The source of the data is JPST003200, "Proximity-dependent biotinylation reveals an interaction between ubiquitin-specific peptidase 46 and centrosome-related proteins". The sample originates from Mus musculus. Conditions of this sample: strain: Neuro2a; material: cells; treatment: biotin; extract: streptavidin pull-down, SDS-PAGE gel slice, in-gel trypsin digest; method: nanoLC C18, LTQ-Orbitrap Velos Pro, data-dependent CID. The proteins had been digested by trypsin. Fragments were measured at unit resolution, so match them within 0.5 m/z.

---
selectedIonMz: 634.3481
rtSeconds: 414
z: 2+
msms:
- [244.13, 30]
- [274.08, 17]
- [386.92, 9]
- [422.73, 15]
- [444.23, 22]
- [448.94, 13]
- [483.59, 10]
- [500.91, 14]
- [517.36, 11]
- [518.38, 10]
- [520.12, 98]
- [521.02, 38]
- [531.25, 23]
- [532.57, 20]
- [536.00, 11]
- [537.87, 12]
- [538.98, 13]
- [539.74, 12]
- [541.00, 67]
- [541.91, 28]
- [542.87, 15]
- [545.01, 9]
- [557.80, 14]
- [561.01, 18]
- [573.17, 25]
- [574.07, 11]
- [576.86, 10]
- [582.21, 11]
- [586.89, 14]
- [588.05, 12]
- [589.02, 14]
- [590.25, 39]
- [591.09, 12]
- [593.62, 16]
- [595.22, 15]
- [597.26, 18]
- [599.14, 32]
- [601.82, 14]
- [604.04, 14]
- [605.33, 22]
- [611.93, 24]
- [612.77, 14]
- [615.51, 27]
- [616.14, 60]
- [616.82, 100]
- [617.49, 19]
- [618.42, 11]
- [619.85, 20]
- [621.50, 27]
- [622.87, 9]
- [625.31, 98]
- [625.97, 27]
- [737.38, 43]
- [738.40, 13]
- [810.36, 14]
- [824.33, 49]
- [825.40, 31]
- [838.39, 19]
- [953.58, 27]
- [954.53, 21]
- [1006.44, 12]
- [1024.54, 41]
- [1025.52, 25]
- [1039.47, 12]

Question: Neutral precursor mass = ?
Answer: It is 1266.682 Da, since (m/z − 1.00728) × 2 gives that value.

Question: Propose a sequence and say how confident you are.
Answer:
- ADKESPPISVPK - confident, 99%

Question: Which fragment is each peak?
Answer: 244.13 (y2), 737.38 (y7), 824.33 (y8), 953.58 (y9), 599.14 (y11++), 444.23 (b4), 531.25 (b5), 838.39 (b8), 1024.54 (b10), 1006.44 (b10-H2O), 625.31 (precursor-H2O++), 738.40 (y7 13C), 825.40 (y8 13C), 1025.52 (b10 13C)

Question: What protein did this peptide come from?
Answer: Dual specificity protein kinase TTK (Ttk, P35761), residues 431 to 442.

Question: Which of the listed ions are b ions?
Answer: b4, b5, b8 and b10.

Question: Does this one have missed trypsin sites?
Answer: Missed cleavages: 1; C-terminal to K3.

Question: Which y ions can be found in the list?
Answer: y2, y7, y8, y9 and y11.